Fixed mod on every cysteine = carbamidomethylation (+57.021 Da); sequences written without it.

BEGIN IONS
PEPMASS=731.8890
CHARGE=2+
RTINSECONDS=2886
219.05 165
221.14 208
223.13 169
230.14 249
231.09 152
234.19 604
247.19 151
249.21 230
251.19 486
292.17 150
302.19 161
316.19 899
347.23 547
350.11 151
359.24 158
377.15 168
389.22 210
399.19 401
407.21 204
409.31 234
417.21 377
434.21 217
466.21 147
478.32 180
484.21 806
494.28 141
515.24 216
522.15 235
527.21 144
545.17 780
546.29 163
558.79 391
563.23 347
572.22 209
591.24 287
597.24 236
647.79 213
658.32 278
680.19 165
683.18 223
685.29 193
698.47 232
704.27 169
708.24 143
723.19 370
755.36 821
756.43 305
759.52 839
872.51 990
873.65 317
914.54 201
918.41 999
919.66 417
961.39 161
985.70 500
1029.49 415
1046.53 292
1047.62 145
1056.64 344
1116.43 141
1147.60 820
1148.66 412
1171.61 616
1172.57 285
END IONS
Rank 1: PAFTQYGTLHLSK
Assignment confidence: confident
Also possible: none found
Mass error: +1.3 ppm; Share of listed intensity explained: 50%; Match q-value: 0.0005; Protein's organism: Bacillus subtilis; Measured neutral mass: 1461.763 Da; Peptide ends: one end was not made by the enzyme; Order not fixed by the main ion series: P1-A2, S12-K13
Peak labels: [(234.19, "y2"), (316.19, "b3"), (347.23, "y3"), (389.22, "a4"), (399.19, "b4-18"), (417.21, "b4"), (466.21, "y4-18"), (484.21, "y4"), (527.21, "b5-18"), (545.17, "b5"), (546.29, "b5 13C"), (558.79, "b10^2"), (597.24, "y5"), (647.79, "y11^2"), (698.47, "y6"), (708.24, "b6"), (723.19, "p-18^2"), (755.36, "y7"), (756.43, "y7 13C"), (918.41, "y8"), (961.39, "b9-18"), (1046.53, "y9"), (1047.62, "y9 13C"), (1116.43, "b10"), (1147.60, "y10"), (1148.66, "y10 13C")]

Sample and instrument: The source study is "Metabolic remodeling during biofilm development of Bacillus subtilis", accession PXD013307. Material from Bacillus subtilis subsp. subtilis NCIB 3610 = ATCC 6051 = DSM 10 was analysed. Digestion: trypsin. The technique used to fragment the peptides was HCD. Fragments were measured at unit resolution, so match them within 0.5 m/z.